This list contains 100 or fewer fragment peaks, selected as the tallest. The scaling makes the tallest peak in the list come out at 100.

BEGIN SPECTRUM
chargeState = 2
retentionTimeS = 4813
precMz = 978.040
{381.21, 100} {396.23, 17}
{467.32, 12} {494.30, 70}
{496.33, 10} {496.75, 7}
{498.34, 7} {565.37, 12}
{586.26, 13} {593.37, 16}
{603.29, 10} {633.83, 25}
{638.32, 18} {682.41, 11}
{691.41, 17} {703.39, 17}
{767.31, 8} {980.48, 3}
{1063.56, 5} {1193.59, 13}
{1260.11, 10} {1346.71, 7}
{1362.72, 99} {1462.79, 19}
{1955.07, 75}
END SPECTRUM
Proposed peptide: (pyro)-QVAVLVPTTILAYQHYR
Estimated confidence: probable, 90%
Formula: C92H143N23O24 | Monoisotopic mass: 1954.0676 Da | Intensity explained: 64% | Measured neutral mass: 1954.065 Da
Interpreted peaks: {"y4": 603.29, "y8": 1063.56, "y11": 1362.72, "b4": 381.21, "b5": 494.30, "b6": 593.37, "a6": 565.37, "parent": 1955.07}

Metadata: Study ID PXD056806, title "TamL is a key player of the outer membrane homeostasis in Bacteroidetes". Organism of origin: Flavobacterium johnsoniae. Recorded for this sample: medium: CYE medium. Protease: trypsin. Data were collected on timsTOF Pro.